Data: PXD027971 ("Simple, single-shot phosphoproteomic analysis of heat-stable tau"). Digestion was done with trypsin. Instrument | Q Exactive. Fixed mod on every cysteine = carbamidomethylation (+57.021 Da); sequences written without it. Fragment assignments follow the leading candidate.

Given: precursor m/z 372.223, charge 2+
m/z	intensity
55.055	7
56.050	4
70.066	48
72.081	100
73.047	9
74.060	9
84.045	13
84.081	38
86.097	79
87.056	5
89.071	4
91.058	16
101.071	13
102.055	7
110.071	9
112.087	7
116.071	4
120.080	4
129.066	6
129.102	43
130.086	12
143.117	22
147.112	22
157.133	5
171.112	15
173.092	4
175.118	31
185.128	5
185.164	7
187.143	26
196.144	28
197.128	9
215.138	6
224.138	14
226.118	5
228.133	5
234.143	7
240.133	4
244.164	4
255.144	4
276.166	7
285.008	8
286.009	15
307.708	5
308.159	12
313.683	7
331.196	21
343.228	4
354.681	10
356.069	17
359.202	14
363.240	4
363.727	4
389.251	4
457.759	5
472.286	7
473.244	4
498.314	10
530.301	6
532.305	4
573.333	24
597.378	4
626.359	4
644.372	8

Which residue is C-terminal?
R = arginine.

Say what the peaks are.
175.12 y1 +R | 359.20 y3 +SP | 573.33 y5 +TI | 644.37 y6 +A | 171.11 b2 +VA | 255.14 y2-NH3 | 228.13 y4-NH3^2 | 626.36 y6-H2O | 313.68 y6-H2O^2 | 143.12 a2 | 244.16 a3 | 173.09 internal AT | 187.14 internal TI-CO | 197.13 internal TI-H2O | 215.14 internal TI | 70.07 imm(P) | 72.08 imm(V) | 74.06 imm(T) | 86.10 imm(L/I) | 112.09 imm(R-NH3)

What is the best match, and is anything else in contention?
VATISPR (prob. 98%)

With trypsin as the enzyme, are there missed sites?
No missed sites.

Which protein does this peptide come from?
non-specific serine/threonine protein kinase (TTBK1, F6T5I5, Macaca mulatta), residues 1149 to 1155.

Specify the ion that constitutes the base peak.
The peak at m/z 72.081 is imm(V): the immonium ion of valine.